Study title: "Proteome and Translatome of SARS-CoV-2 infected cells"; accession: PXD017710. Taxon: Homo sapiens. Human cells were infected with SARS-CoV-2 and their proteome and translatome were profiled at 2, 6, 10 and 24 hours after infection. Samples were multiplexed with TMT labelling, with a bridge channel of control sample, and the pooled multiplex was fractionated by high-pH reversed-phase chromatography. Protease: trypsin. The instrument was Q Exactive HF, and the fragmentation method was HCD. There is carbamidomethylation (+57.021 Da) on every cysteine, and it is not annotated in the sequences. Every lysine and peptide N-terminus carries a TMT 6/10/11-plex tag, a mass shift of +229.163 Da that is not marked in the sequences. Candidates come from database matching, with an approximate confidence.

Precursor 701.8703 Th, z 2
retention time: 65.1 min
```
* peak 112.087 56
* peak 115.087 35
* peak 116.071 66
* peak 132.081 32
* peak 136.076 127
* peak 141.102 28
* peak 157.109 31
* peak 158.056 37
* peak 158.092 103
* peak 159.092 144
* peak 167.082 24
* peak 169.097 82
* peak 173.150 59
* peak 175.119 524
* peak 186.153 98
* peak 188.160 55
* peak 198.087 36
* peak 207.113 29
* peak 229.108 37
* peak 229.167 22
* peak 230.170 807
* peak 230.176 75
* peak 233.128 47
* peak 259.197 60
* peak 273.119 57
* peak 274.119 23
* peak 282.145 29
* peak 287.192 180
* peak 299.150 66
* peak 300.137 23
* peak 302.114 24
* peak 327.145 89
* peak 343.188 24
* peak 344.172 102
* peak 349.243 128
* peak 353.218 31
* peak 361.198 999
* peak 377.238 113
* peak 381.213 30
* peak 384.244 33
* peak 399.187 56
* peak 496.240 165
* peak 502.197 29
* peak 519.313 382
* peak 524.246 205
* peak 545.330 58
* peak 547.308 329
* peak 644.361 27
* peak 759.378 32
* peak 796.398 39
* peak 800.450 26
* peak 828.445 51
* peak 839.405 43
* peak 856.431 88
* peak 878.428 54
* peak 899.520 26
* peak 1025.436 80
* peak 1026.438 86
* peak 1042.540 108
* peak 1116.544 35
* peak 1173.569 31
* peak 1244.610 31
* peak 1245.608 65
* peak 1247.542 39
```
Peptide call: GPYPPSVDWR
Conf.: confident
Modified residues: only the fixed ones
Calculated mass: 1401.7244 Da
Mass error: +1.2 ppm
Bonds covered: 7 of 9
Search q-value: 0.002
From protein: Pro-cathepsin H (CTSH, P09668)
Species: Homo sapiens
Neutral mass: 1401.726 Da
Cleavage: one end was not made by the enzyme
Assignments:
```
* peak 112.087 56 = immonium R-NH3
* peak 115.087 35 = ?
* peak 116.071 66 = ?
* peak 132.081 32 = ?
* peak 136.076 127 = immonium Y
* peak 141.102 28 = ?
* peak 157.109 31 = y1-H2O
* peak 158.056 37 = ?
* peak 158.092 103 = y1-NH3
* peak 159.092 144 = immonium W
* peak 167.082 24 = ?
* peak 169.097 82 = ?
* peak 173.150 59 = ?
* peak 175.119 524 = y1
* peak 186.153 98 = ?
* peak 188.160 55 = ?
* peak 198.087 36 = ?
* peak 207.113 29 = ?
* peak 229.108 37 = ?
* peak 229.167 22 = ?
* peak 230.170 807 = whole tag
* peak 230.176 75 = ?
* peak 233.128 47 = ?
* peak 259.197 60 = a1
* peak 273.119 57 = ?
* peak 274.119 23 = int(DW-CO)
* peak 282.145 29 = int(PPS)
* peak 287.192 180 = b1
* peak 299.150 66 = ?
* peak 300.137 23 = ?
* peak 302.114 24 = int(DW)
* peak 327.145 89 = ?
* peak 343.188 24 = y2-H2O
* peak 344.172 102 = y2-NH3
* peak 349.243 128 = ?
* peak 353.218 31 = ?
* peak 361.198 999 = y2
* peak 377.238 113 = ?
* peak 381.213 30 = int(PPSV)
* peak 384.244 33 = b2
* peak 399.187 56 = int(PSVD)
* peak 496.240 165 = int(PPSVD)
* peak 502.197 29 = ?
* peak 519.313 382 = a3
* peak 524.246 205 = ?
* peak 545.330 58 = ?
* peak 547.308 329 = b3
* peak 644.361 27 = b4
* peak 759.378 32 = y6
* peak 796.398 39 = ?
* peak 800.450 26 = a6
* peak 828.445 51 = b6
* peak 839.405 43 = y7-NH3
* peak 856.431 88 = y7
* peak 878.428 54 = ?
* peak 899.520 26 = ?
* peak 1025.436 80 = ?
* peak 1026.438 86 = ?
* peak 1042.540 108 = b8
* peak 1116.544 35 = y9
* peak 1173.569 31 = ?
* peak 1244.610 31 = ?
* peak 1245.608 65 = ?
* peak 1247.542 39 = ?
```